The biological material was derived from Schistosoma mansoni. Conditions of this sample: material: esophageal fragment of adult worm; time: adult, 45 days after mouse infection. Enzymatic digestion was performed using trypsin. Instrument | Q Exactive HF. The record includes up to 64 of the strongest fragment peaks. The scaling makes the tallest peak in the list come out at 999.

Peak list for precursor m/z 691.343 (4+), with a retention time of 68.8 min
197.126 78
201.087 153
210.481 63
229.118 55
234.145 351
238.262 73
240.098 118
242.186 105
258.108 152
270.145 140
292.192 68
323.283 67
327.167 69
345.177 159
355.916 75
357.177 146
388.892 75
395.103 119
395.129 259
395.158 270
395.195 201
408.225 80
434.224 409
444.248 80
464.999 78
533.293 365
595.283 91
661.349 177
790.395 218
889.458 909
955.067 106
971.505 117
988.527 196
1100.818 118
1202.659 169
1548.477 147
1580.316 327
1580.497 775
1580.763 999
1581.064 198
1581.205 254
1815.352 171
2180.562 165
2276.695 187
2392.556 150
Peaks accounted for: 234.15 y2 | 434.22 y4 | 533.29 y5 | 661.35 y6 | 790.40 y7 | 889.46 y8 | 988.53 y9 | 1202.66 y11 | 345.18 b4 | 444.25 b5 | 971.51 y9-NH3 | 270.15 b3-H2O | 327.17 b4-H2O | 357.18 VEQ internal
Candidate sequences:
1. STVGVAEESGSVAEQETLVVEQVAESK, probability 0.90
Monoisotopic mass: 2761.3505 Da
Bonds covered: 10 of 26
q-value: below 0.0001
Neutral mass: 2761.343 Da
Residues the ladder does not order: S1-G4, A6-E16, T17-L18, A24-E25, S26-K27